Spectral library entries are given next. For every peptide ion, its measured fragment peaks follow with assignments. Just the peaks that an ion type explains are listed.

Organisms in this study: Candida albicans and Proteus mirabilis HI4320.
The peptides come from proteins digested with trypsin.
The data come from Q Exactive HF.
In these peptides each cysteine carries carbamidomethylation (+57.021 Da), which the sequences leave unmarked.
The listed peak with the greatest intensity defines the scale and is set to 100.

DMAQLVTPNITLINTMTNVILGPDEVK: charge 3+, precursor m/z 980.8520
644.324 100.0 "y6" / 247.075 74.4 "b2" / 219.079 56.7 "a2" / 757.409 41.5 "y7" / 212.103 38.1 "internal-PN" / 587.301 35.2 "y5" / 870.488 27.0 "y8" / 318.112 26.8 "b3" /
426.235 26.3 "internal-TPNI" / 325.188 25.8 "internal-PNI" / 446.171 25.8 "b4" / 147.113 25.5 "y1" / 200.103 23.7 "internal-AQ" / 559.254 23.3 "b5" / 539.320 20.6 "internal-PNITL" / 201.124 20.1 "internal-VT" /
399.150 18.9 "internal-GPDE" / 215.138 18.9 "internal-IT" / 342.130 17.1 "internal-PDE" / 213.161 17.0 "internal-LV" / 658.323 16.8 "b6" / 229.118 16.2 "internal-EV" / 129.102 15.7 "y1-H2O" / 652.404 15.5 "internal-PNITLI" /
216.098 14.9 "internal-NT" / 331.141 14.3 "internal-MAQ" / 1184.643 14.0 "y11" / 341.220 11.5 "internal-QLV" / 246.181 11.5 "y2" / 314.208 11.1 "internal-LVT" / 969.566 10.6 "y9" / 245.078 8.6 "internal-DE"
Assignment confidence: near certain, 99%

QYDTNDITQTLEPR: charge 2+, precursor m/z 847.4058
272.172 100.0 "y2" / 844.455 35.8 "y7" / 264.134 23.1 "a2" / 175.119 21.6 "y1" / 136.076 21.5 "immonium Y" / 255.147 16.8 "y2-NH3" / 957.533 16.7 "y8" / 275.102 15.2 "b2-NH3" /
389.144 15.0 "b3-H2O" / 1072.569 14.5 "y9" / 615.355 14.0 "y5" / 743.407 12.9 "y6" / 720.251 11.5 "b6-NH3" / 1402.672 11.2 "y12" / 719.264 10.8 "b6-H2O" / 491.180 10.7 "b4-NH3" /
401.215 10.4 "y3" / 1287.668 8.7 "y11" / 189.087 8.6 "internal-DT-CO" / 1186.597 8.6 "y10" / 390.132 8.6 "b3-NH3" / 217.082 8.1 "internal-DT" / 274.119 8.0 "b2-H2O" / 446.154 7.7 "internal-DTND" /
514.300 7.0 "y4" / 331.124 6.4 "internal-DTN" / 215.139 6.0 "internal-IT" / 158.093 5.2 "y1-NH3" / 726.377 5.2 "y6-NH3" / 230.078 4.8 "internal-ND"
Assignment confidence: near certain, 99%

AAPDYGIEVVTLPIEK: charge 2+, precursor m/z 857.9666
486.292 100.0 "y4" / 136.076 32.7 "immonium Y" / 433.174 26.0 "internal-PDYG" / 258.145 23.9 "y2-H2O" / 276.155 23.7 "y2" / 129.102 22.5 "y1-H2O" / 376.150 21.9 "internal-PDY" / 700.424 14.8 "y6" /
340.189 14.3 "internal-PIE" / 130.086 14.2 "y1-NH3" / 675.300 12.8 "internal-PDYGIE" / 799.495 11.2 "y7" / 599.373 10.3 "y5" / 1027.611 8.8 "y9" / 898.551 8.1 "y8" / 147.113 7.2 "y1" /
284.121 6.9 "internal-APD" / 336.116 6.3 "internal-DYG"
Assignment confidence: near certain, 99%

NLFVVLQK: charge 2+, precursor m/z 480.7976
200.140 100.0 "a2" / 120.081 51.1 "immonium F" / 247.144 38.0 "internal-FV" / 258.145 30.9 "y2-NH3" / 388.257 28.0 "y3" / 487.325 23.7 "y4" / 346.212 22.6 "internal-FVV" / 586.391 21.0 "y5" /
242.150 18.2 "internal-LQ" / 129.103 18.0 "y1-H2O" / 275.172 17.2 "y2" / 147.113 15.9 "y1" / 257.161 14.1 "y2-H2O" / 219.148 13.5 "internal-FV-CO" / 228.134 10.8 "b2" / 199.144 10.3 "internal-VV" /
733.468 9.5 "y6" / 213.159 9.3 "internal-VL"
Assignment confidence: near certain, 99%

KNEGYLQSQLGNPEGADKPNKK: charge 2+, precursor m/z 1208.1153
486.303 100.0 "y4" / 614.398 79.1 "y5" / 1083.577 49.8 "y10" / 598.283 31.7 "internal-PEGADK" / 1254.644 29.0 "y12" / 340.198 27.6 "internal-KPN" / 857.484 26.2 "y8" / 129.102 25.3 "y1-H2O" /
1332.654 21.2 "b12" / 705.355 20.9 "b6" / 1582.816 20.4 "y15" / 470.188 19.0 "internal-PEGAD" / 212.103 16.5 "internal-NP" / 243.145 16.3 "b2" / 468.294 16.3 "y4-H2O" / 592.272 16.3 "b5" /
833.415 16.0 "b7" / 1367.721 14.5 "y13" / 275.208 13.6 "y2" / 226.118 13.5 "b2-NH3" / 1161.585 13.4 "b10" / 729.423 13.1 "y6" / 677.361 12.1 "a6" / 301.114 12.1 "internal-NEG" /
1048.507 11.6 "b9" / 372.184 11.2 "b3" / 920.447 11.0 "b8" / 1199.612 11.0 "precursor-NH3++" / 244.093 10.4 "internal-NE" / 464.175 10.2 "internal-NEGY" / 469.281 9.9 "y4-NH3" / 816.390 9.7 "b7-NH3" /
564.278 9.6 "a5" / 354.176 8.7 "b3-H2O" / 355.160 8.5 "b3-NH3" / 1801.837 8.5 "b17" / 389.251 8.4 "y3" / 1315.626 8.1 "b12-NH3" / 688.330 8.1 "b6-NH3" / 1197.624 7.8 "y11" /
1710.882 7.5 "y16" / 1693.851 7.5 "y16-NH3" / 575.249 7.0 "b5-NH3" / 1823.974 6.9 "y17" / 597.377 6.9 "y5-NH3" / 136.076 6.8 "immonium Y" / 350.135 6.5 "internal-EGY" / 1929.936 6.0 "b18" /
1066.559 5.7 "y10-NH3" / 1065.575 5.5 "y10-H2O" / 687.347 5.5 "b6-H2O"
Assignment confidence: near certain, 99%